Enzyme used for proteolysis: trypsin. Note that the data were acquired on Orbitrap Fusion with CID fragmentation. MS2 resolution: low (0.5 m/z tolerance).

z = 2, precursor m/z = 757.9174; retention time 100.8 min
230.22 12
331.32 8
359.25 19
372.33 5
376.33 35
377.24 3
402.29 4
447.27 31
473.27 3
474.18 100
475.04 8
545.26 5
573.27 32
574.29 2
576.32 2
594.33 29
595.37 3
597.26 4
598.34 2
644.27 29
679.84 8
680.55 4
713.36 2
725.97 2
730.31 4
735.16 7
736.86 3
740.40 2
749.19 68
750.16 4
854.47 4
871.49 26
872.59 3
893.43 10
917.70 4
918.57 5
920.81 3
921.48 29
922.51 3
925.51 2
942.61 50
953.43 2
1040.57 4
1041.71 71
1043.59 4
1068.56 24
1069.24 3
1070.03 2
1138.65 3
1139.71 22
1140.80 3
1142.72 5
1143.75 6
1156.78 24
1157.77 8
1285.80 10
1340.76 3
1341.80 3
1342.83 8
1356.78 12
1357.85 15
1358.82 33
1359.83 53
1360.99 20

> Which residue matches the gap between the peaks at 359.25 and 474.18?
The gap comes to 114.93. The residue that fits is aspartate (D), residue mass 115.03.

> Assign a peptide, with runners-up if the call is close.
  [+229.1629]-EDVANYFAK[+229.1629]	very strong

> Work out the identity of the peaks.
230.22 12 none
331.32 8 a1
359.25 19 b1
372.33 5 none
376.33 35 y1
377.24 3 y1 isotope
402.29 4 none
447.27 31 y2
473.27 3 none
474.18 100 b2
475.04 8 b2 isotope
545.26 5 a3
573.27 32 b3
574.29 2 b3 isotope
576.32 2 y3-H2O
594.33 29 y3
595.37 3 y3 isotope
597.26 4 none
598.34 2 none
644.27 29 b4
679.84 8 none
680.55 4 none
713.36 2 none
725.97 2 none
730.31 4 none
735.16 7 none
736.86 3 none
740.40 2 none
749.19 68 precursor-H2O++
750.16 4 none
854.47 4 y5-NH3
871.49 26 y5
872.59 3 y5 isotope
893.43 10 a6
917.70 4 none
918.57 5 none
920.81 3 none
921.48 29 b6
922.51 3 b6 isotope
925.51 2 y6-NH3
942.61 50 y6
953.43 2 none
1040.57 4 a7
1041.71 71 y7
1043.59 4 none
1068.56 24 b7
1069.24 3 none
1070.03 2 none
1138.65 3 y8-H2O
1139.71 22 b8 or y8-NH3
1140.80 3 none
1142.72 5 none
1143.75 6 none
1156.78 24 y8
1157.77 8 y8 isotope
1285.80 10 none
1340.76 3 none
1341.80 3 none
1342.83 8 none
1356.78 12 none
1357.85 15 none
1358.82 33 none
1359.83 53 none
1360.99 20 none

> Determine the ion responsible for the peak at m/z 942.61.
m/z 942.61 is due to y6, that is, the last 6 residues (ANYFAK), charge 1+.

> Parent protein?
Delta-1-pyrroline-5-carboxylate dehydrogenase 12A1 (PAPYR_7217, A0ABQ8UDH5), residues 124 to 132.

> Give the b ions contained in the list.
b1, b2, b3, b4, b6 and b7.

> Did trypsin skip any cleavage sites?
Missed sites: 0.